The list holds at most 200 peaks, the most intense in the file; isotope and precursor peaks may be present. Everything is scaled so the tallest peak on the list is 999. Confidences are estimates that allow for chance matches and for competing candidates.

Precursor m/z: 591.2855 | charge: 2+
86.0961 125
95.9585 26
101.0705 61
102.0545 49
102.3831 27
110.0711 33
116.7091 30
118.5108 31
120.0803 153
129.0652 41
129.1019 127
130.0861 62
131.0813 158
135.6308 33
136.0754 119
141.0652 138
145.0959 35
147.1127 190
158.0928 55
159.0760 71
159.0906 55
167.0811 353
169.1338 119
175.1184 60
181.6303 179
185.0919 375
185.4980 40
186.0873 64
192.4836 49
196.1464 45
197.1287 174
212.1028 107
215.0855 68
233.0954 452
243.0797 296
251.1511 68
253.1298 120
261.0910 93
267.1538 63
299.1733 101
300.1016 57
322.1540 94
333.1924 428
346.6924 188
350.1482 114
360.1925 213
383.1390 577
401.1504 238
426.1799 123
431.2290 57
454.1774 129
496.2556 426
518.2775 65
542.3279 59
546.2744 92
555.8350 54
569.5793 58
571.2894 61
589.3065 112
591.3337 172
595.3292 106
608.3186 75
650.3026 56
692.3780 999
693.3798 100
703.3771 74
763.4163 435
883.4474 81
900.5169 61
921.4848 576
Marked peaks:
| m/z | ion |
|---|---|
| 147.1127 | y1+ |
| 333.1924 | y2+ |
| 496.2556 | y3+ |
| 595.3292 | y4+ |
| 692.3780 | y5+ |
| 346.6924 | y5++ |
| 763.4163 | y6+ |
| 921.4848 | y8+ |
| 261.0910 | b2+ |
| 129.1019 | y1-H2O+ |
| 130.0861 | y1-NH3+ |
| 243.0797 | b2-H2O+ |
| 300.1016 | b3-H2O+ |
| 401.1504 | b4-H2O+ |
| 102.0545 | a1+ |
| 233.0954 | a2+ |
| 131.0813 | internal GT-CO |
| 141.0652 | internal GT-H2O |
| 159.0760 | internal GT |
| 169.1338 | internal PV-CO |
| 197.1287 | internal PV |
| 322.1540 | internal YW-CO |
| 350.1482 | internal YW |
| 360.1925 | internal PVY |
| 431.2290 | internal APVY |
| 546.2744 | internal PVYW |
| 136.0754 | Imm-Y |
| 159.0906 | Imm-W |
| 693.3798 | y5+ isotope |
Call: EMGTAPVYWK, near certain, 99%
Chemical formula: C55H80N12O15S
Monoisotopic mass: 1180.5587 Da
Precursor error: -1.9 ppm
Explained intensity: 60%
Cleavages seen: 7 of 9
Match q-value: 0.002
Peptide ends: one end was not made by the enzyme

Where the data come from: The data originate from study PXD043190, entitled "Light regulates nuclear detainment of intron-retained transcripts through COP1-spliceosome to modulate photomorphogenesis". Sample organism: Arabidopsis thaliana. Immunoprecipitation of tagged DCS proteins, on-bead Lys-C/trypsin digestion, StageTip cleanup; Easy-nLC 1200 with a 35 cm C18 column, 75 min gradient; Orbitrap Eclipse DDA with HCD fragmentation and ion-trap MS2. Sample details: genotype: DCS1 overexpression (YFP tag); treatment: immunoprecipitation bait DCS1 (YFP tag). Digestion: trypsin. Fragmentation used: HCD.